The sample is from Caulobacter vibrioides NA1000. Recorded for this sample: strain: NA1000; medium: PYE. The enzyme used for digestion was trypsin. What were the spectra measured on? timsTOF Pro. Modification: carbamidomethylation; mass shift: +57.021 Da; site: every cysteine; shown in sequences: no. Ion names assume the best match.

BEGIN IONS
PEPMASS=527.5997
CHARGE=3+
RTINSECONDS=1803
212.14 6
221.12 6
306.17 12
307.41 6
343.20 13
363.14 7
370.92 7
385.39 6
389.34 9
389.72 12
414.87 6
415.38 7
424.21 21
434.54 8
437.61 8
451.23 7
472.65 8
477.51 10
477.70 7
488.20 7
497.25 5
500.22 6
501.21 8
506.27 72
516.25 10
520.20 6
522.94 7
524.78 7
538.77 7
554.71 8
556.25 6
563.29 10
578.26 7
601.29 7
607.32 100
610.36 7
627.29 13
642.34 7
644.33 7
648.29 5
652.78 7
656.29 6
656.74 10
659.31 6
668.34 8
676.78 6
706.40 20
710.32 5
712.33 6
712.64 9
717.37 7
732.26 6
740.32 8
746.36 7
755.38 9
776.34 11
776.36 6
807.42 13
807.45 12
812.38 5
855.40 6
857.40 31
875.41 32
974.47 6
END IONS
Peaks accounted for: y3 at 343.20, y4 at 506.27, y5 at 607.32, y6 at 706.40, y7 at 807.42, y12++ at 717.37, b5 at 627.29, b7 at 875.41, b8 at 974.47, y11-NH3++ at 659.31, b7-H2O at 857.40, internal HDFT at 501.21
Ranked matches: {"FVQHDFTVTYAPR": "confident, 99%"}
Mass error: -0.7 ppm
Matched intensity: 44%
Bonds covered: 7 of 12
Source protein: TonB-dependent outer membrane receptor ChvT (chvT, A0A0H3CCA6)
Position in protein: 1037-1049
Observed mass: 1579.777 Da
Order not fixed by the main ion series: V2-D5, A11-R13